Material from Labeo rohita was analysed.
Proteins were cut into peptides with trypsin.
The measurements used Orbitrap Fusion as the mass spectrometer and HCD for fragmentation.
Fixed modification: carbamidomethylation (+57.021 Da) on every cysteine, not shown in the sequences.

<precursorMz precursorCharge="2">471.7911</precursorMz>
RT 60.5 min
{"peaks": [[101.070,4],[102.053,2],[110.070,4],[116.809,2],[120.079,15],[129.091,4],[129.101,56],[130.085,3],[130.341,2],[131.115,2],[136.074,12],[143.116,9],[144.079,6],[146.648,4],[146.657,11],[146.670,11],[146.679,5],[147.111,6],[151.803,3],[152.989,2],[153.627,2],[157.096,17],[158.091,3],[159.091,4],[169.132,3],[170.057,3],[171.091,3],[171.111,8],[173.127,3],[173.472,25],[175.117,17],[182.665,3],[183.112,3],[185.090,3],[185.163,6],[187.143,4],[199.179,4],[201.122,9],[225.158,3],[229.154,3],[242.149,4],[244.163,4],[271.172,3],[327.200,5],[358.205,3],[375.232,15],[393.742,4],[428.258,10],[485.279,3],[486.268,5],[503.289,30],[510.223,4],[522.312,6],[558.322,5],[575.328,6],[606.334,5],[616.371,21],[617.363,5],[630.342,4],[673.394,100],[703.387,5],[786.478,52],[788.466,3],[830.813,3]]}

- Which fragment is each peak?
  673.394 [y6+]; 129.101 [a2+]; 786.478 [y7+]; 503.289 [y4+]; 616.371 [y5+]; 157.096 [b2+]; 175.117 [y1+]; 375.232 [y3+]; 143.116 [LG-CO internal]; 201.122 [SL internal]; 171.111 [LG internal]; 327.200 [b4+]; 101.070 [imm(Q)]; 393.742 [y7++]; 242.149 [LQ internal]; 158.091 [y1-NH3+]; 485.279 [y4-H2O+]; 358.205 [y3-NH3+]; 271.172 [y2-NH3+]; 173.127 [SL-CO internal]; 183.112 [SL-H2O internal]

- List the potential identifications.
  GVLGLQSLR
Match probability: 99%
Runners-up: none

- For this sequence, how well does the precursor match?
  Theoretical m/z 471.7902; mass error +1.9 ppm.